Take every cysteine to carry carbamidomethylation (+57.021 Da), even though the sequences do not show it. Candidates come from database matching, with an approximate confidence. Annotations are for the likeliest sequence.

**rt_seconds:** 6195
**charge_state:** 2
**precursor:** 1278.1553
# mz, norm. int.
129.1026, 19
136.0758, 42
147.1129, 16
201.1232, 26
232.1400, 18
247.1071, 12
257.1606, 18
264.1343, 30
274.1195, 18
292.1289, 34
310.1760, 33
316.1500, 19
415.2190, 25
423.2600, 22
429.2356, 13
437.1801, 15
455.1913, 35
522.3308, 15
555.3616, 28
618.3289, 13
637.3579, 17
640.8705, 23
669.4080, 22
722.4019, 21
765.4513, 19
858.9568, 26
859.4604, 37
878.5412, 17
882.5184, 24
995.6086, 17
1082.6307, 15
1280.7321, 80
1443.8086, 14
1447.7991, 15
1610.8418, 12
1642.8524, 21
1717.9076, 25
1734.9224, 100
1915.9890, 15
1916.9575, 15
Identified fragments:
- 129.1026: y1-H2O+
- 136.0758: imm(Y)
- 147.1129: y1+
- 201.1232: b2+
- 310.1760: y2+
- 316.1500: int TVD
- 415.2190: b4+
- 423.2600: y3+
- 429.2356: int TVDL
- 522.3308: y4+
- 637.3579: y5+
- 765.4513: y6+
- 878.5412: y7+
- 1447.7991: y12+
- 1610.8418: y13+
Putative IDs:
#1 VTVDLSSQDYNNNQVLKDVLYK, probability 0.99
PTMs: none
Monoisotopic mass: 2554.2915 Da
Precursor error: +1.8 ppm
Bond coverage: 11 of 21
From protein: SEA domain-containing protein (GEV33_010996, A0A8J6H4Q5)
Taxon: Tenebrio molitor
Observed mass: 2554.296 Da

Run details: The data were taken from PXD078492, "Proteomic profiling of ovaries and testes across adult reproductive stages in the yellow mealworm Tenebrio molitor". The sample was prepared from Tenebrio molitor. Recorded for this sample: material: ovary; time: 1 days post-eclosion. Proteolysis: trypsin. Instrument: Q Exactive HF (fragmentation by HCD).